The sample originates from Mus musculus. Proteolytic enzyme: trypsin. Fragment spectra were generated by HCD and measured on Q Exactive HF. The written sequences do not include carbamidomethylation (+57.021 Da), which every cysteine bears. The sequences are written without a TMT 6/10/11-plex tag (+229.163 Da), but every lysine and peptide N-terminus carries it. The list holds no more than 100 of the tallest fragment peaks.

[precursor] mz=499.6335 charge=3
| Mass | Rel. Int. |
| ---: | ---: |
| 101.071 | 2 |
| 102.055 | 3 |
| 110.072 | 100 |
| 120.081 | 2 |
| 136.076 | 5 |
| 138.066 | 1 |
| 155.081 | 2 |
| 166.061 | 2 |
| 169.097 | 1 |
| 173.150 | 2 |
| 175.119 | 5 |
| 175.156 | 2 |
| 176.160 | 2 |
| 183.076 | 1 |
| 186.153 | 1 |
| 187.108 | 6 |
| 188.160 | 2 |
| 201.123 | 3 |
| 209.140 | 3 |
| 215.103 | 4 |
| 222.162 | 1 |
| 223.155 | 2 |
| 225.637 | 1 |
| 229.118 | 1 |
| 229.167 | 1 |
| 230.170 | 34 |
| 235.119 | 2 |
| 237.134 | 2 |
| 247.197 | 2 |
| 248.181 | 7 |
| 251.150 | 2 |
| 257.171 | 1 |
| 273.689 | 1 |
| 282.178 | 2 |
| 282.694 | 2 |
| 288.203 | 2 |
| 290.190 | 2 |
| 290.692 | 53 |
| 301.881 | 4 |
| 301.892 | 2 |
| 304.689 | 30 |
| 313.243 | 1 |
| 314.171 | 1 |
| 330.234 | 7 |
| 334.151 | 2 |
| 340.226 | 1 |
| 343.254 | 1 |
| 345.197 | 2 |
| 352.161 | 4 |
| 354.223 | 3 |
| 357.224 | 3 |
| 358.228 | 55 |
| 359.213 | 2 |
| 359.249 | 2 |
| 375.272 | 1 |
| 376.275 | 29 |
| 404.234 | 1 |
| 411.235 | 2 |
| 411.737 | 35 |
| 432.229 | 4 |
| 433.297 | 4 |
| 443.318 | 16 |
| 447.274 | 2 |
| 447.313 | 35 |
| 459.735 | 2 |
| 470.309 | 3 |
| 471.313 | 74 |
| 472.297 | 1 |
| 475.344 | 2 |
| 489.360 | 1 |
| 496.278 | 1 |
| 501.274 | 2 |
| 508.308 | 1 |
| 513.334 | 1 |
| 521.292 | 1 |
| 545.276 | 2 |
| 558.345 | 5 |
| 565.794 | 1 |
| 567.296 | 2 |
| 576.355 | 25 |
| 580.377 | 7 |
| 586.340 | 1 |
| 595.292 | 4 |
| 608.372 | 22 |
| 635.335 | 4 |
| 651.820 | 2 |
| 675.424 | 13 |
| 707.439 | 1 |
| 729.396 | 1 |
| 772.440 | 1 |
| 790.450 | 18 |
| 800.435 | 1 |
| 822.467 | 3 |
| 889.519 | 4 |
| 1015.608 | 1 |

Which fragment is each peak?
101.071 → immonium Q
102.055 → immonium E
110.072 → immonium H
187.108 → int VD-CO
201.123 → int VE-CO
209.140 → int HV-CO
215.103 → int VD
223.155 → int IH-CO
229.118 → int VE
230.170 → whole tag
237.134 → int HV
251.150 → int IH
304.689 → b3²⁺
314.171 → int VDV
330.234 → a1
352.161 → int HVD
354.223 → b4²⁺
358.228 → b1
359.249 → y1-NH3
376.275 → y1
411.737 → b5²⁺
443.318 → a2
447.313 → y2
471.313 → b2
558.345 → y3-H2O
576.355 → y3
580.377 → a3
608.372 → b3
675.424 → y4
707.439 → b4
772.440 → y5-H2O
790.450 → y5
822.467 → b5
889.519 → y6

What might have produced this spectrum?
QIHVDVEAK
Confidence: 99%
Competing matches: -

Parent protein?
Utrophin (Utrn, E9Q6R7), residues 681 to 689.

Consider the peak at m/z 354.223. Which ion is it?
The peak at m/z 354.223 is b4²⁺: the first 4 residues (QIHV), charge 2+.

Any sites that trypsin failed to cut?
No missed cleavages.